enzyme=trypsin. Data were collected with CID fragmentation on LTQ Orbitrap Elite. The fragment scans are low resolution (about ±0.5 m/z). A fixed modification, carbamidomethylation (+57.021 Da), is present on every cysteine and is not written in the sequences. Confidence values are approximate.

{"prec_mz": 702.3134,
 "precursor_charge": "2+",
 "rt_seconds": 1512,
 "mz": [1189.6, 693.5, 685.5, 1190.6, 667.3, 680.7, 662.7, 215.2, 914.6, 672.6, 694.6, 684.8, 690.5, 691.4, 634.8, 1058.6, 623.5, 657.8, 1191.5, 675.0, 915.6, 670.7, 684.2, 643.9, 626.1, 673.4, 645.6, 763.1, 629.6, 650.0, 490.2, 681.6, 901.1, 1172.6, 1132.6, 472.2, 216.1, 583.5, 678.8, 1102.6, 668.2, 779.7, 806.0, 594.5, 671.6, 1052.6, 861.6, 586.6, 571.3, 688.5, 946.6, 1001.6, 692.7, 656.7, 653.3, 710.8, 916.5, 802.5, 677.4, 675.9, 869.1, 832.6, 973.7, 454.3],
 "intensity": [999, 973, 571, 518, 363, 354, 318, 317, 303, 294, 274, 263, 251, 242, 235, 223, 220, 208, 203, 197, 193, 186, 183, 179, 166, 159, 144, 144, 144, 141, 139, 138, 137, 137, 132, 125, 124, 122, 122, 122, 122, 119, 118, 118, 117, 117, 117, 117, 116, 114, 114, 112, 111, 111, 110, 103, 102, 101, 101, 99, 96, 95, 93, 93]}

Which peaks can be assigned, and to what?
- 215.2: y2 +PV
- 914.6: y8
- 1001.6: y9 +S
- 1058.6: y10 +G
- 594.5: y11(2+) +E
- 490.2: b5
- 973.7: b9
- 1102.6: b10 +E
- 1189.6: b11 +S
- 472.2: b5-18
- 1172.6: b11-17
- 693.5: parent-18(2+)
- 915.6: y8 M+1
- 1190.6: b11 M+1

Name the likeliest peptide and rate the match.
DTEGSPKEEESPV
How sure: very high
Next best: none

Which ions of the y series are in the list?
y2, y8, y9, y10 and y11.

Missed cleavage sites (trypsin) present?
1 left uncut: after K7.

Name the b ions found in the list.
b5, b9, b10 and b11.

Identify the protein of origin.
Monocarboxylate transporter 1 (A0A8C0NWZ3), residues 486 to 498 (shared; other genes: 1).